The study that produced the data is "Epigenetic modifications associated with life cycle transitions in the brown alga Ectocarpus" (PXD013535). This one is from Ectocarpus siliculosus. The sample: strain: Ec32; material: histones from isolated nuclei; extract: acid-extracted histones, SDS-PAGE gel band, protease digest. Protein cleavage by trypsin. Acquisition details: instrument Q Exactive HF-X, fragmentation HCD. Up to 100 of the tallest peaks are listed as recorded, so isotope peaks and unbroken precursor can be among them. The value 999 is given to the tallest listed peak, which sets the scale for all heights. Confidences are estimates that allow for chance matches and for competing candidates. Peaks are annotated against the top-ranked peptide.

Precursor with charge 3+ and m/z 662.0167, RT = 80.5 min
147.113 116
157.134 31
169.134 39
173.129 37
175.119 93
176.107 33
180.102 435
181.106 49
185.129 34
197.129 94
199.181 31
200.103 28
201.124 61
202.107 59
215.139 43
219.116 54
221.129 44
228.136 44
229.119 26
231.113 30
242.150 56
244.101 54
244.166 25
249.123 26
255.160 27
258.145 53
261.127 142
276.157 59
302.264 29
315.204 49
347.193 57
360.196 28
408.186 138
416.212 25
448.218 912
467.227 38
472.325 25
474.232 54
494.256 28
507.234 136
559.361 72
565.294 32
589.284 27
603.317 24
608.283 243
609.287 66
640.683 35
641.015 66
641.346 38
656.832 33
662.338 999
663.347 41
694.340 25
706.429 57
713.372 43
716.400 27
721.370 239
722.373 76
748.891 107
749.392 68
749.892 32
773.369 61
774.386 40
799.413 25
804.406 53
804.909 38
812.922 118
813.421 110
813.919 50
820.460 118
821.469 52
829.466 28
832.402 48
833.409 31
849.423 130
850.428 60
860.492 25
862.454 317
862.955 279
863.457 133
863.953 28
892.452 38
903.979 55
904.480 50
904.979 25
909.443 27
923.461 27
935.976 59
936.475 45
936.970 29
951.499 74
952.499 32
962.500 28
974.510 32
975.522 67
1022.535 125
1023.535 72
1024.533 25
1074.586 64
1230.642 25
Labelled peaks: 175.119 (y1), 199.181 (a2), 416.212 (y7-H2O++), 507.234 (y4), 608.283 (y5), 609.287 (y5 M+1), 721.370 (y6), 722.373 (y6 M+1), 820.460 (b7), 821.469 (b7 M+1), 832.402 (y7-NH3), 833.409 (y7-NH3 M+1), 849.423 (y7), 850.428 (y7 M+1), 935.976 (y16++), 936.475 (y16++ M+1), 936.970 (y16++ M+2), 951.499 (b8), 952.499 (b8 M+1), 962.500 (y8), 1022.535 (b9), 1023.535 (b9 M+1), 1024.533 (b9 M+2)
Leading candidate: LLHDELVMALQLTGC(+71.04)TR (prob. 70%); else IM(+15.99)VQALTDRFVEAFAEK (prob. 15%)
More than one peptide fits the precursor and some of the fragments.
Measured neutral mass: 1983.028 Da